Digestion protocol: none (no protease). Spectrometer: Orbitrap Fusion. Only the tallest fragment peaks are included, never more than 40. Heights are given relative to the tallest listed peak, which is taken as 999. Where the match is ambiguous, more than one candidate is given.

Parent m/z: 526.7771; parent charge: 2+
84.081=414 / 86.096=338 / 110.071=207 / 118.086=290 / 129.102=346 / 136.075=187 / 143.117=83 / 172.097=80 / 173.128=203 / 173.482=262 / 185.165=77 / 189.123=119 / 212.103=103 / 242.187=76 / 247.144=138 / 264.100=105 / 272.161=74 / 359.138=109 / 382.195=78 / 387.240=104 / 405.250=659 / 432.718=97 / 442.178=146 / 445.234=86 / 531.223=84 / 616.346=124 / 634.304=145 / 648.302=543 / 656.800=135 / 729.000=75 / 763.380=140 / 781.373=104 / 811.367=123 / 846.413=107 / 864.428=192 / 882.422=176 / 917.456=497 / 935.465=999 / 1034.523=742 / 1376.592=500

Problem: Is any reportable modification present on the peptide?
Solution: Yes - oxidation on M6.

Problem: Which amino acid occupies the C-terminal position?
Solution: V, that is, valine.

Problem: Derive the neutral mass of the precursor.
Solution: From (m/z − 1.00728) × 2 we get 1051.540 Da.

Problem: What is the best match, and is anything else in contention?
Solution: KLYPNM[Oxidation]TAV 0.99

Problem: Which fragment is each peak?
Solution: immonium K-NH3 at 84.081; immonium L/I at 86.096; y1 at 118.086; immonium Y at 136.075; y2 at 189.123; internal-PN at 212.103; b2 at 242.187; y3-H2O at 272.161; internal-PNM[Oxidation] at 359.138; b6++ at 382.195; b3-H2O at 387.240; b3 at 405.250; b7++ at 432.718; internal-PNM[Oxidation]TA at 531.223; b5 at 616.346; y6 at 648.302; b6 at 763.380; y7 at 811.367; b7-H2O at 846.413; b7 at 864.428; b8-H2O at 917.456; b8 at 935.465